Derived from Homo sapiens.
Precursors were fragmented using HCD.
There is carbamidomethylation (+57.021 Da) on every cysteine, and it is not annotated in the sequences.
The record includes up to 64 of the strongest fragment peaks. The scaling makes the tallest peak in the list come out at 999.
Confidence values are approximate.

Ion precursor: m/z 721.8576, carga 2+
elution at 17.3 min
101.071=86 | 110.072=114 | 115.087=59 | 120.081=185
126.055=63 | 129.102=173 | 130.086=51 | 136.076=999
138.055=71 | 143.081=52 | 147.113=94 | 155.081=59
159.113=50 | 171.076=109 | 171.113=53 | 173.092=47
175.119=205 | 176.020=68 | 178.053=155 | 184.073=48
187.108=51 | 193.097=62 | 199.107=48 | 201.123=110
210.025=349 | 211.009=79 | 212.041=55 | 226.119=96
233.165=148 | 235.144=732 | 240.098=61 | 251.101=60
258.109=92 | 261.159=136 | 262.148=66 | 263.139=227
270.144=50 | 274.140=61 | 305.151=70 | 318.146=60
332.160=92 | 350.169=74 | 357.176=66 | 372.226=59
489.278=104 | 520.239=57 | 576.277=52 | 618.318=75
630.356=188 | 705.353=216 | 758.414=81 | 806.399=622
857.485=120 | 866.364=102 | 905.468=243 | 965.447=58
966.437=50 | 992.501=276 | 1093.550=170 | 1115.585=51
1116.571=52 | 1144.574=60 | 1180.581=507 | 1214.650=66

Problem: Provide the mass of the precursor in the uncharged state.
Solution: Taking the proton mass 1.00728 off the m/z and then multiplying by 2 gives 1441.701 Da.

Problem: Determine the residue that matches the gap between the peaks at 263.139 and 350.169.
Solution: The gap is 87.030, which matches serine (S), residue mass 87.032.

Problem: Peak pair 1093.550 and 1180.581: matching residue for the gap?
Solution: Observed 87.031, residue mass 87.032, matched to serine (S).

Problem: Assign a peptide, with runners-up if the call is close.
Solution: VYSTSVTSENLSR (high)

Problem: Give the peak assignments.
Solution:
136.08 imm(Y)
159.11 internal-SV-CO
175.12 y1
187.11 internal-SV
201.12 internal-VT
235.14 a2
251.10 internal-YS
262.15 y2
263.14 b2
332.16 b3-H2O
350.17 b3
357.18 internal-ENL
489.28 y4
520.24 b5-H2O
618.32 y5
705.35 y6
806.40 y7
905.47 y8
992.50 y9
1093.55 y10
1180.58 y11